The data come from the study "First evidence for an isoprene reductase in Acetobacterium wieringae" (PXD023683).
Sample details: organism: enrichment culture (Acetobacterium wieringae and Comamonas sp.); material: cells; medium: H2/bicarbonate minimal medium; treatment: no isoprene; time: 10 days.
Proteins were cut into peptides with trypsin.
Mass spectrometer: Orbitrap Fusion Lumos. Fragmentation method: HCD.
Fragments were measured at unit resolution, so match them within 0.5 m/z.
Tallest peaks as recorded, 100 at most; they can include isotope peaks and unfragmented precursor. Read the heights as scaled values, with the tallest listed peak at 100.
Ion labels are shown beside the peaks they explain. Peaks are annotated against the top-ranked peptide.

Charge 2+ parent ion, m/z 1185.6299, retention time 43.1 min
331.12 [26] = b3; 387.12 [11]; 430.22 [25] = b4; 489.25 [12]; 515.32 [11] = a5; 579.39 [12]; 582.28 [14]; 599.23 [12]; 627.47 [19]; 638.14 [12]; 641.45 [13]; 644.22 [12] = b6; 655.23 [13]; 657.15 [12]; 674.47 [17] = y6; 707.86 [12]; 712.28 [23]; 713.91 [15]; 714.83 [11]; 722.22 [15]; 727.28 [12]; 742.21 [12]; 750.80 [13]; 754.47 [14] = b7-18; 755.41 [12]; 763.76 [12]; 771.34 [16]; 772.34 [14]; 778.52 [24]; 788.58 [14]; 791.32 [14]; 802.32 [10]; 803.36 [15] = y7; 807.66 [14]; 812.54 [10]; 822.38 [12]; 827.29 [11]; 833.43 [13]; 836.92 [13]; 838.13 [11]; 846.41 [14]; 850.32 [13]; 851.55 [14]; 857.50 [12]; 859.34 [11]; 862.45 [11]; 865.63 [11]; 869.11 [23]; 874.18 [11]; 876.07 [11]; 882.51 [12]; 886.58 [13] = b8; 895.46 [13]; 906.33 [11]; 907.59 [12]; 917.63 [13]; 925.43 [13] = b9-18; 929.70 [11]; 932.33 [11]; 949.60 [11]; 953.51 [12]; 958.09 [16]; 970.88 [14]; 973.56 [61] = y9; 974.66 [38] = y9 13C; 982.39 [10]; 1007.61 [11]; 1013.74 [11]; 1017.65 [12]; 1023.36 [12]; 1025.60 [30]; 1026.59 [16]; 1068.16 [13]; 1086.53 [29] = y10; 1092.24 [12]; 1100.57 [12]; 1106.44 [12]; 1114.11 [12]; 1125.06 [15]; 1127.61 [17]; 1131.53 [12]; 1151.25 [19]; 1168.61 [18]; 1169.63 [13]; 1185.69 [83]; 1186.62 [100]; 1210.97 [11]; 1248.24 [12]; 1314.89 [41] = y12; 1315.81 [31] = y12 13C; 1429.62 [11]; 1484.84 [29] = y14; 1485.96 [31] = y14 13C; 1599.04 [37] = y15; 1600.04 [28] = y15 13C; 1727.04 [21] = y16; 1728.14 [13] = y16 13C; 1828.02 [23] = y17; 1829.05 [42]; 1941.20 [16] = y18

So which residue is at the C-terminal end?
Arginine (R).

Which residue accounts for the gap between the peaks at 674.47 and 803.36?
The distance between the peaks is 128.89, which fits the residue mass of glutamate (E), 129.04.

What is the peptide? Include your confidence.
SNEVLTQNGIEVIGIEASELVR
Match confidence: very strong
Alternative assignments: none